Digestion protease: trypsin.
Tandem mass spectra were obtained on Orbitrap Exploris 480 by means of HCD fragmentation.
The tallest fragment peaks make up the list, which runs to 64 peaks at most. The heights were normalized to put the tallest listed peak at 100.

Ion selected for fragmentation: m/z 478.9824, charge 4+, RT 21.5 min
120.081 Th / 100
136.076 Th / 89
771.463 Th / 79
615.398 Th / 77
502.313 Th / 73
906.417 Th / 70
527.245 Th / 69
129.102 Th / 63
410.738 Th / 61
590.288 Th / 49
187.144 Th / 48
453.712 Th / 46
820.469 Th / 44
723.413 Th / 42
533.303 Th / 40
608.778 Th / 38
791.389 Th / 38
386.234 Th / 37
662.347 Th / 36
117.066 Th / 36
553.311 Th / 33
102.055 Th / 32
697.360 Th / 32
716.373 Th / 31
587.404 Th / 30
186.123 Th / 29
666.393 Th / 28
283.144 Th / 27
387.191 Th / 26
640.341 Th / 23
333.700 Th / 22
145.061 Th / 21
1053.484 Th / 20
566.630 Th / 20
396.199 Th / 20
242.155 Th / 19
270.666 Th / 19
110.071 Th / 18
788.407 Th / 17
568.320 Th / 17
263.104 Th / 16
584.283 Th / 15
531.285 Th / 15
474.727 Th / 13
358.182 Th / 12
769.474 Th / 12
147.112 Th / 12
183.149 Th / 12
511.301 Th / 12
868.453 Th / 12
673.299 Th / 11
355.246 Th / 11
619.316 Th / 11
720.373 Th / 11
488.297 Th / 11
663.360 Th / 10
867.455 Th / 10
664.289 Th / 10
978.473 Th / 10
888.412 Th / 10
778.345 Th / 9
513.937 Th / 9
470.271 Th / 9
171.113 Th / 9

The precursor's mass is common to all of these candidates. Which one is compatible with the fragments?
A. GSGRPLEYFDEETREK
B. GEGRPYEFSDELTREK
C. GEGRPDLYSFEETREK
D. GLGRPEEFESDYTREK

It's A: GSGRPLEYFDEETREK.

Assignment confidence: 99%
Assignments: 147.112 y1 | 533.303 y4 | 662.347 y5 | 791.389 y6 | 396.199 y6^2+ | 906.417 y7 | 453.712 y7^2+ | 1053.484 y8 | 527.245 y8^2+ | 608.778 y9^2+ | 673.299 y10^2+ | 590.288 y14^3+ | 145.061 b2 | 358.182 b4 | 568.320 b6 | 697.360 b7 | 129.102 y1-H2O | 387.191 y6-H2O^2+ | 888.412 y7-H2O | 664.289 y10-H2O^2+ | 117.066 a2 | 474.727 parent-NH3^4+ | 263.104 int. FD | 102.055 imm E | 120.081 imm F | 136.076 imm Y
Probable second peptide in the scan: RVVFLPGPVSHVK, 3+, precursor 478.96. Ions: 355.246 b3 | 470.271 y4 | 502.313 b4 | 615.398 b5 | 666.393 y6 | 723.413 y7 | 769.474 b7 | 820.469 y8